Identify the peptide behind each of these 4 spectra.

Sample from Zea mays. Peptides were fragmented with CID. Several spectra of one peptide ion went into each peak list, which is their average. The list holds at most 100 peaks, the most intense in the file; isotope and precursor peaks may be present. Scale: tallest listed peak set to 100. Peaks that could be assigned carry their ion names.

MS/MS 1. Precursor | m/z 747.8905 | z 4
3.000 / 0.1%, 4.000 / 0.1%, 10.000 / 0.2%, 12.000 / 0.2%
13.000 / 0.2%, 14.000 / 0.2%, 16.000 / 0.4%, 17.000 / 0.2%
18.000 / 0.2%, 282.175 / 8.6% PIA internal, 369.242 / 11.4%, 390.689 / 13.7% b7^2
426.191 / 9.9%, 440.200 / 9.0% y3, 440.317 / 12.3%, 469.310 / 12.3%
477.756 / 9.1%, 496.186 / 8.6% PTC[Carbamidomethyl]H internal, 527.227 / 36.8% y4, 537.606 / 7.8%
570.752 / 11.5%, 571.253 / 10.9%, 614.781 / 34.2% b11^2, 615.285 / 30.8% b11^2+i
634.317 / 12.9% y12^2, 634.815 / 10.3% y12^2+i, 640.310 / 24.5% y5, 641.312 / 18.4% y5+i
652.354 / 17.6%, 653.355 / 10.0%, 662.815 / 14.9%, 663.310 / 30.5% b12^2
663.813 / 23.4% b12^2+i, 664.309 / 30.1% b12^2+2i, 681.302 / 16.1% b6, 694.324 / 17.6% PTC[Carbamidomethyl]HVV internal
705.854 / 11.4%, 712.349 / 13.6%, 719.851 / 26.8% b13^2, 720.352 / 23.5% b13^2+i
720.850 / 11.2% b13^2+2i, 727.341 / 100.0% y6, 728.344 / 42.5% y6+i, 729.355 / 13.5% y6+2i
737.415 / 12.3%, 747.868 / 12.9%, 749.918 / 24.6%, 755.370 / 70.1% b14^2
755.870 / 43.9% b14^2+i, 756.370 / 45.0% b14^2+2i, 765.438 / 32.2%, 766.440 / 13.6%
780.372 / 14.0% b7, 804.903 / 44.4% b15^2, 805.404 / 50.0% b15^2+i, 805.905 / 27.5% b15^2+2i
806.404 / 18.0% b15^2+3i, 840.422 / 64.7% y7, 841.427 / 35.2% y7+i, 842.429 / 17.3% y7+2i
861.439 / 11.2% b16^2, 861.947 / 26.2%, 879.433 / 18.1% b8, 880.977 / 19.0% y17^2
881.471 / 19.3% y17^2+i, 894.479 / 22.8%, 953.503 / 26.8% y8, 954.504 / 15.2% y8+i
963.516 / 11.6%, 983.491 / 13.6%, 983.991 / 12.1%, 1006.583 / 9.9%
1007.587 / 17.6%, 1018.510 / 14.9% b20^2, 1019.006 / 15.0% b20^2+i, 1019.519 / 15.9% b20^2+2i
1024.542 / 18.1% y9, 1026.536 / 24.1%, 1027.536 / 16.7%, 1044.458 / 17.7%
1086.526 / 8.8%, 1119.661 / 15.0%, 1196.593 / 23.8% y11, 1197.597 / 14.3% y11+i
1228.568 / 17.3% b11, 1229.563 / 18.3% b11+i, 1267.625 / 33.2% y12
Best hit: GKPTC[Carbamidomethyl]HVVYGEPIAVLAGDALLSLSFHH
How sure: almost certain, 99%
PTMs: carbamidomethylation on C5
Share of listed intensity explained: 74%

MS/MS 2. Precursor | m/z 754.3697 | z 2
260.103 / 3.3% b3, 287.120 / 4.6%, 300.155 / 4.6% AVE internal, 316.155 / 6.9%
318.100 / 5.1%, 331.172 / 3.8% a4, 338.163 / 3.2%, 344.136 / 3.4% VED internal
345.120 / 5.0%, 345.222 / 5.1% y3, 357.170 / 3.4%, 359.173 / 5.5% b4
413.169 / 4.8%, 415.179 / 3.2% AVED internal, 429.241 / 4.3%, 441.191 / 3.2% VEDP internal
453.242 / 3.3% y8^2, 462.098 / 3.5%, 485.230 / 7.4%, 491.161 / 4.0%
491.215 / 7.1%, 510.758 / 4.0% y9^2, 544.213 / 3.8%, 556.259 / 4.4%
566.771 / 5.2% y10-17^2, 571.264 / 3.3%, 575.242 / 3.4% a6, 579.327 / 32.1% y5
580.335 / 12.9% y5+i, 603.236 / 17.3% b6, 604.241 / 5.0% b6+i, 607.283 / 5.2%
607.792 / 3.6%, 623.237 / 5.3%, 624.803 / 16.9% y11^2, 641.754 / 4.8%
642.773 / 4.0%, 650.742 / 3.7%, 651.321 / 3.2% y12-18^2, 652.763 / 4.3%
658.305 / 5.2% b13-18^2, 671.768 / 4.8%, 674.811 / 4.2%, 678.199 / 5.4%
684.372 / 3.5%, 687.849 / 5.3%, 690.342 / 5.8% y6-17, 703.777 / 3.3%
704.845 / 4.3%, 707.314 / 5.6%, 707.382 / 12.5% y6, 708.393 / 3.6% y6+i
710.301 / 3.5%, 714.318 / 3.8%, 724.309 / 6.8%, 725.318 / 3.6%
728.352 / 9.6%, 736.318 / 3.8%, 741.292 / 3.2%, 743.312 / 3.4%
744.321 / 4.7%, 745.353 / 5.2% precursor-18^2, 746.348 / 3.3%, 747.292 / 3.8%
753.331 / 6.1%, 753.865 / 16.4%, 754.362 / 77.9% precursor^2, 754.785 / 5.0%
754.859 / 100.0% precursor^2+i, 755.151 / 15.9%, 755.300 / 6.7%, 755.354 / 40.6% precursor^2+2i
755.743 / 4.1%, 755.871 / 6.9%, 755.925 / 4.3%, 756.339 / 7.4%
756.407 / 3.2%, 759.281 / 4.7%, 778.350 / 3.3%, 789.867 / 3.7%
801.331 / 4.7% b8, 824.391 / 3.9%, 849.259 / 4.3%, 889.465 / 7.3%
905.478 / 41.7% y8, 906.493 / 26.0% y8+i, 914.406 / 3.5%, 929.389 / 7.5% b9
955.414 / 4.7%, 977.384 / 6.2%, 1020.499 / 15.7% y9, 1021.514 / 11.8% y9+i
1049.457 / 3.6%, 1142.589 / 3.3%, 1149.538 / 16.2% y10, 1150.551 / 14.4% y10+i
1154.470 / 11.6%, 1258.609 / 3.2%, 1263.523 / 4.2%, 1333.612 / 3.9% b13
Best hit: GMAVEDPTQPHGLR
How sure: almost certain, 99%
PTMs: none
Share of listed intensity explained: 61%

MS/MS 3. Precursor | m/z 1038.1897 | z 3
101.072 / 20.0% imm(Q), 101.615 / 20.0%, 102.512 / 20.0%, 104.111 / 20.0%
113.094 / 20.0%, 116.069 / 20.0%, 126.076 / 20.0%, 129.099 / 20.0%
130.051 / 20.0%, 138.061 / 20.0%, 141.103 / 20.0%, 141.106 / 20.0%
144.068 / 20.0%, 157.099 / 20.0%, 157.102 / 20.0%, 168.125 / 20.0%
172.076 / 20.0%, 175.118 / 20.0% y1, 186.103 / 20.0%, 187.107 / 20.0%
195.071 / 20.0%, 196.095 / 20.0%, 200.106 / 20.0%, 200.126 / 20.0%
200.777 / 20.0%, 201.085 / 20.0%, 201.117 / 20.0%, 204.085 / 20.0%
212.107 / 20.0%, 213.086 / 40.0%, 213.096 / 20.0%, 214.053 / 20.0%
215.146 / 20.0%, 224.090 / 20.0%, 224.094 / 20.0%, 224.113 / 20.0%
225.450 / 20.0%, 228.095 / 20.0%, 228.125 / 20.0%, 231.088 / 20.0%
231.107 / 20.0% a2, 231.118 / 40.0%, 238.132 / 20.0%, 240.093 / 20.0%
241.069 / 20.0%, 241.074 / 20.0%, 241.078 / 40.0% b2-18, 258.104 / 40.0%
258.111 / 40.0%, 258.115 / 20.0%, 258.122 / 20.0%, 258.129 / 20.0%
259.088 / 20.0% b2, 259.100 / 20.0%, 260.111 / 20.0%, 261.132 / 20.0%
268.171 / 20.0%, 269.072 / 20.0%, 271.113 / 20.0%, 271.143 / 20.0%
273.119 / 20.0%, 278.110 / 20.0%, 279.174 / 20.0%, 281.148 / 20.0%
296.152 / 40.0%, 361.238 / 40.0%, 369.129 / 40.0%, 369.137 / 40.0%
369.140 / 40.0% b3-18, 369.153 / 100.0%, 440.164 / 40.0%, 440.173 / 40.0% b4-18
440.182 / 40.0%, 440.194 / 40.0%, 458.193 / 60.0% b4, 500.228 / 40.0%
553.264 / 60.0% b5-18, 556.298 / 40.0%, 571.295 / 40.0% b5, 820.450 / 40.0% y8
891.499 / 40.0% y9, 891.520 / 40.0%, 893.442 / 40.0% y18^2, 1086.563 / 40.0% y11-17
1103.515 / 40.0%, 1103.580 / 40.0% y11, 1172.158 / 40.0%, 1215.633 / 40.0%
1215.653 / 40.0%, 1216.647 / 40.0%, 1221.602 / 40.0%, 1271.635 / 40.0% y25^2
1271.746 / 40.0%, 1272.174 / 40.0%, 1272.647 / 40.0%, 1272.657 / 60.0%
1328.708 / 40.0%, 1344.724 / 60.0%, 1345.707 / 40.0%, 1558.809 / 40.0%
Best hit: EEQALLSTEIVNRGVEPSGPDAGSPAFSVR
How sure: highly likely, 90%
PTMs: none
Share of listed intensity explained: 20%

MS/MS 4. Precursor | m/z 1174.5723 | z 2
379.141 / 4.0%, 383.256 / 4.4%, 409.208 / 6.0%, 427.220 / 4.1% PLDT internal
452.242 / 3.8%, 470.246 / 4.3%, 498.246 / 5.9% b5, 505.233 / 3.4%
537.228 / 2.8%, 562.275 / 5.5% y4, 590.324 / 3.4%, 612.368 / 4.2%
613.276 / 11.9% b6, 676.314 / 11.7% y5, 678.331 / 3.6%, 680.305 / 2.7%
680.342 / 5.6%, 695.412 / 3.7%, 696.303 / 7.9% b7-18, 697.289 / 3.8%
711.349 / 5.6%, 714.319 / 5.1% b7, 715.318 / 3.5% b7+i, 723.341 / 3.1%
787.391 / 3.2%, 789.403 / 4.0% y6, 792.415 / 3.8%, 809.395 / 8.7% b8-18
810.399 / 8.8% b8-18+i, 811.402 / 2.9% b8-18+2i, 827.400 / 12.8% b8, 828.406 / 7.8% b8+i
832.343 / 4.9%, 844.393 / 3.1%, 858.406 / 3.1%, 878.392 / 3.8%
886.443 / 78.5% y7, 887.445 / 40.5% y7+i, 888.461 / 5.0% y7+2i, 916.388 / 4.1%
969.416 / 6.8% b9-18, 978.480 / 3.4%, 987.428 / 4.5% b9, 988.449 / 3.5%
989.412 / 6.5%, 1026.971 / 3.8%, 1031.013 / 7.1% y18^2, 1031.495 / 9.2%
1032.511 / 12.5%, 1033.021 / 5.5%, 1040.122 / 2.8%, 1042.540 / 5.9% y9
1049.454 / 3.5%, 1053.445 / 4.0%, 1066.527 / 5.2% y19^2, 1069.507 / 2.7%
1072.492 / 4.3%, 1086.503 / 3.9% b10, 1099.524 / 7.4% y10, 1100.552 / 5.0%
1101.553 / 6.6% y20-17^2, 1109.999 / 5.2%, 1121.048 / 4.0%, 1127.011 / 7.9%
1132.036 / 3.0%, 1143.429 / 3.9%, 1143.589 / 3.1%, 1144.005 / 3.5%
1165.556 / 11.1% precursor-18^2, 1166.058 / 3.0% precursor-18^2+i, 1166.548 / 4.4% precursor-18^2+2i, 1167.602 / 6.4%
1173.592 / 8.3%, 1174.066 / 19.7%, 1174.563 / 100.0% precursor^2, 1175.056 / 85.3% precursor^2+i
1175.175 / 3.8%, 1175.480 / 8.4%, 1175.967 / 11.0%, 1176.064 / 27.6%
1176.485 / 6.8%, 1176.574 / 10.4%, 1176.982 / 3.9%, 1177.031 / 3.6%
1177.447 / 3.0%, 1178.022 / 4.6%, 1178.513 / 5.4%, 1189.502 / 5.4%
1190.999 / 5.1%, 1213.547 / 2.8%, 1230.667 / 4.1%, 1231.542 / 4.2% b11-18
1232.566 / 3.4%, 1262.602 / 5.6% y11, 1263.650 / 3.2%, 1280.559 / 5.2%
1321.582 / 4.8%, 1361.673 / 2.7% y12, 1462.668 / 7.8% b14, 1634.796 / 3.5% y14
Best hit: ESAPLDTLC[Carbamidomethyl]VYGGVPINQQMR
How sure: almost certain, 99%
PTMs: carbamidomethylation on C9
Share of listed intensity explained: 59%